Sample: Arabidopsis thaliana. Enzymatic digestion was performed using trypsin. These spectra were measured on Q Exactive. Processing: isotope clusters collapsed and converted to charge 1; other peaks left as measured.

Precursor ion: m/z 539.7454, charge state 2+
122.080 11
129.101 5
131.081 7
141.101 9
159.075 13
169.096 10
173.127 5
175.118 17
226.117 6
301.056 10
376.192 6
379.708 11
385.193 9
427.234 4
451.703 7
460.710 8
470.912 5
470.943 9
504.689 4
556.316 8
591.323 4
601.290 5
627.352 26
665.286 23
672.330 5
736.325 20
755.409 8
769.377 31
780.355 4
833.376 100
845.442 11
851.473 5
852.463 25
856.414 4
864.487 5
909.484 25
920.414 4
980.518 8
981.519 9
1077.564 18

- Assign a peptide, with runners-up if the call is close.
    SASPADDLM(ox)R - 99%

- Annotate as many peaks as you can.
  131.081 [a2], 159.075 [b2], 175.118 [y1], 451.703 [y8-H2O 2+], 460.710 [y8 2+], 601.290 [y5-CH4SO], 665.286 [y5], 672.330 [y6-CH4SO], 736.325 [y6], 769.377 [y7-CH4SO], 833.376 [y7], 856.414 [y8-CH4SO], 920.414 [y8]

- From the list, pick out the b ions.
  b2.

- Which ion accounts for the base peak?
  m/z 833.376 is y7: the last 7 residues (PADDLMR), charge 1+.

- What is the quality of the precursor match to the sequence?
  Referenced to the computed m/z of 539.7453, the error is +0.2 ppm.